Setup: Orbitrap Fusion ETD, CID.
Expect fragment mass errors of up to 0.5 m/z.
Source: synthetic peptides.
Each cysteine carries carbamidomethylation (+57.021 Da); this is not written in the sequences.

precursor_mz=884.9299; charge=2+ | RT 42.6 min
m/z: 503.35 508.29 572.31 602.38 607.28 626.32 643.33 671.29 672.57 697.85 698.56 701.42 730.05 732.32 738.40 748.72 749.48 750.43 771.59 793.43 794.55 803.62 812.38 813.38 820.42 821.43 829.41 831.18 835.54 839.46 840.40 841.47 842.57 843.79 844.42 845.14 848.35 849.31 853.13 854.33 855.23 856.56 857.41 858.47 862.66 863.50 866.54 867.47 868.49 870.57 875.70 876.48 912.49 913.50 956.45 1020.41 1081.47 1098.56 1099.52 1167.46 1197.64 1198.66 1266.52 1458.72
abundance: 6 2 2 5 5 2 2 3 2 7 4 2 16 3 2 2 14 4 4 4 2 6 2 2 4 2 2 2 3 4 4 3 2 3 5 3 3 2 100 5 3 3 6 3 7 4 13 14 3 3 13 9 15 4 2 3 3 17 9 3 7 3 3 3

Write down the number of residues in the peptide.
14 residues.

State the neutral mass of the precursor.
1767.845 Da, where the mass equals 2 times (m/z − 1.00728).

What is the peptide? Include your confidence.
- YFGGM(ox)VWYFVNNKK (confidence 0.99)

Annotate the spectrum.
{"503.35": "y4", "572.31": "b5", "602.38": "y5", "643.33": "a6", "671.29": "b6", "701.42": "y11^2", "730.05": "y12^2", "749.48": "y6", "750.43": "y6+i", "829.41": "a7", "839.46": "b7-18", "857.41": "b7", "858.47": "b7+i", "875.70": "parent-18^2", "912.49": "y7", "913.50": "y7+i", "1020.41": "b8", "1098.56": "y8", "1099.52": "y8+i", "1167.46": "b9", "1197.64": "y9", "1198.66": "y9+i", "1266.52": "b10", "1458.72": "y12"}

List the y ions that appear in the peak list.
y4, y5, y6, y7, y8, y9, y11 and y12.

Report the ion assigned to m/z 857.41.
At m/z 857.41 the ion is b7, which denotes the first 7 residues (YFGGMVW), charge 1+.

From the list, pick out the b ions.
b5, b6, b7, b8, b9 and b10.